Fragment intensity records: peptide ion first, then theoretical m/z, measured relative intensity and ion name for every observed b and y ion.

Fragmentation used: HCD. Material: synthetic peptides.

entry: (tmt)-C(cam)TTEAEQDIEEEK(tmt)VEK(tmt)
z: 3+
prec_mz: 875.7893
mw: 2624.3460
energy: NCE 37
376.276(100) "y1"
1164.504(70) "b8"
721.339(64) "b4"
731.432(59) "y8++"
390.201(51) "b1"
505.318(48) "y2"
792.376(48) "b5"
604.387(39) "y3"
921.419(35) "b6"
481.326(32) "y4++"
545.847(31) "y5++"
610.369(25) "y6++"
592.296(24) "b3"
491.249(23) "b2"
1011.491(23) "b13++"
917.496(16) "y11++"
674.890(15) "y7++"
1406.631(15) "b10"
1125.546(14) "b15++"
1049.477(13) "b7"
1219.730(13) "y6"
788.945(12) "y9++"
961.645(12) "y4"
1118.583(12) "y15++"
1348.772(12) "y7"
953.014(11) "y12++"
1061.025(11) "b14++"
1090.687(10) "y5"
852.975(9) "y10++"
1068.060(9) "y14++"
1277.588(9) "b9"
1461.856(7) "y8"
1017.536(6) "y13++"
1535.673(6) "b11"
1664.716(5) "b12"

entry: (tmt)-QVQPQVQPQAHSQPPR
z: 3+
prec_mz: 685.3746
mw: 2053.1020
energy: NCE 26
1017.522(100) "y9"
585.356(80) "b3"
509.265(75) "y9++"
1037.594(42) "b7"
810.467(31) "b5"
909.536(28) "b6"
369.224(23) "y3"
843.450(23) "b13++"
721.374(18) "y6"
735.904(17) "b11++"
735.384(14) "y13++"
1145.581(14) "y10"
792.411(13) "y7"
584.315(12) "y5"
457.297(7) "b2"
361.191(6) "y6++"
1244.649(6) "y11"
622.828(5) "y11++"
779.420(5) "b12++"
920.470(5) "y8"
358.229(4) "b1"
497.283(4) "y4"
573.294(4) "y10++"
396.709(3) "y7++"
175.119(2) "y1"
848.948(2) "y15++"
891.976(2) "b14++"
1333.743(2) "b10"
272.172(1) "y2"
460.738(1) "y8++"
1262.705(1) "b9"
1469.761(1) "y13"

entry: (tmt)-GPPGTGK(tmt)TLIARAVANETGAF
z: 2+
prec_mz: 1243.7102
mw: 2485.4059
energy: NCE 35
1100.618(100) "y20++"
287.192(66) "b1"
1046.618(41) "b17++"
384.244(23) "b2"
1161.171(23) "b20++"
1125.652(21) "b19++"
804.503(16) "b12++"
1052.092(16) "y19++"
889.556(15) "b14++"
1106.559(15) "y11"
982.096(14) "b16++"
925.075(12) "b15++"
690.934(11) "b10++"
840.022(11) "b13++"
1097.141(10) "b18++"
1053.646(9) "b7"
1267.777(9) "b9"
639.366(8) "b5"
1035.522(8) "y10"
1433.775(8) "y14"
1003.565(7) "y18++"
1154.693(7) "b8"
975.055(6) "y17++"
1380.861(6) "b10"
696.388(5) "b6"
1219.643(5) "y12"
1332.727(5) "y13"
166.086(4) "y1"
726.453(4) "b11++"

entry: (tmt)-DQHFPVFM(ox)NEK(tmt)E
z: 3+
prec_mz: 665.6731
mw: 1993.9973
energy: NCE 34
610.315(100) "b3"
305.661(81) "b3++"
379.195(74) "b4++"
473.256(50) "b2"
757.383(50) "b4"
505.318(35) "y2"
748.404(31) "y4"
345.197(30) "b1"
477.256(30) "b6++"
427.722(27) "b5++"
634.361(16) "y3"
619.818(12) "y8++"
1042.508(11) "y6"
895.439(9) "y5"
550.790(7) "b7++"
1238.629(5) "y8"
148.060(4) "y1"
521.757(4) "y6++"
624.308(4) "b8++"
953.504(4) "b6"
448.223(3) "y5++"
693.352(2) "y9++"
854.436(2) "b5"
1100.573(2) "b7"
681.329(1) "b9++"
1141.576(1) "y7"

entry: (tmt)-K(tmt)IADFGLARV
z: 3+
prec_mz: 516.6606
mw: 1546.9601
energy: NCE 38
517.326(100) "b5++"
443.792(81) "b4++"
545.837(60) "b6++"
662.398(40) "y6"
602.379(36) "b7++"
294.218(19) "b1++"
637.897(18) "b8++"
350.760(11) "b2++"
386.278(11) "b3++"
848.462(8) "y8"
777.425(7) "y7"
515.330(6) "y5"
961.547(5) "y9"
118.086(3) "y1"
274.187(2) "y2"
345.224(2) "y3"
587.428(2) "b1"
1090.666(1) "b6"

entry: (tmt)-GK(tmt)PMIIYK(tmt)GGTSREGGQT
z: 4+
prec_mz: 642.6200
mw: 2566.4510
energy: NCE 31
322.728(100) "b2++"
962.512(54) "y16++"
540.349(50) "b8+++"
493.317(46) "b5++"
549.859(33) "b6++"
735.381(33) "y12++"
791.923(33) "y13++"
436.775(29) "b4++"
641.056(25) "b12+++"
949.433(21) "y10"
559.356(17) "b9+++"
653.849(17) "y11++"
848.465(17) "y14++"
120.066(12) "y1"
612.046(12) "b11+++"
816.805(12) "b17+++"
287.192(8) "b1"
578.363(8) "b10+++"
644.450(8) "b2"
774.119(8) "b16+++"
371.255(4) "b3++"
761.096(4) "y17+++"